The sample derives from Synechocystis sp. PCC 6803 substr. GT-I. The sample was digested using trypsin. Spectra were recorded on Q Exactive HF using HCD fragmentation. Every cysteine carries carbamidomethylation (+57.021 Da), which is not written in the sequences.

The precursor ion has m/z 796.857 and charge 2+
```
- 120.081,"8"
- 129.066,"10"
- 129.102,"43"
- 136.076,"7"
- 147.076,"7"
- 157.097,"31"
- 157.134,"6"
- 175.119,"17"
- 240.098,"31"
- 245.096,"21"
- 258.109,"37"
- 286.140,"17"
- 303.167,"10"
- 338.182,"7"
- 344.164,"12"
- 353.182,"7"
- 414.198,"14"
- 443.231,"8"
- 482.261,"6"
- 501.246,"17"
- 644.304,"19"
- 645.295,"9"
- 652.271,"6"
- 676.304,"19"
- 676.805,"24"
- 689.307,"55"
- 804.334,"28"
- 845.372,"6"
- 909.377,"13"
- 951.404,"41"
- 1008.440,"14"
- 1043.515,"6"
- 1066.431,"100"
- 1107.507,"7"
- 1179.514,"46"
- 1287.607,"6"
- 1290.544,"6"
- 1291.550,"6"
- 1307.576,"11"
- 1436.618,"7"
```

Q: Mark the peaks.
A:
m/z 120.08: imm F
m/z 129.10: a2
m/z 136.08: imm Y
m/z 157.10: b2
m/z 175.12: y1
m/z 240.10: int(EQ-18)
m/z 258.11: int(EQ)
m/z 286.14: b3
m/z 338.18: y2
m/z 414.20: b4
m/z 501.25: y3
m/z 689.31: y5
m/z 804.33: y6
m/z 951.40: y7
m/z 1066.43: y8
m/z 1179.51: y9
m/z 1290.54: y10-17
m/z 1291.55: y10-17 isotope
m/z 1307.58: y10
m/z 1436.62: y11

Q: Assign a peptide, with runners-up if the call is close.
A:
* GVEQIDFDGMYYR, 99%

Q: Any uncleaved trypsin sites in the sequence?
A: There are none.

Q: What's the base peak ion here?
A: m/z 1066.431: y8, the last 8 residues (DFDGMYYR), charge 1+.

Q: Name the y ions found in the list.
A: y1, y2, y3, y5, y6, y7, y8, y9, y10 and y11.

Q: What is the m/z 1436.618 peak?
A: The peak at m/z 1436.618 is y11: the last 11 residues (EQIDFDGMYYR), charge 1+.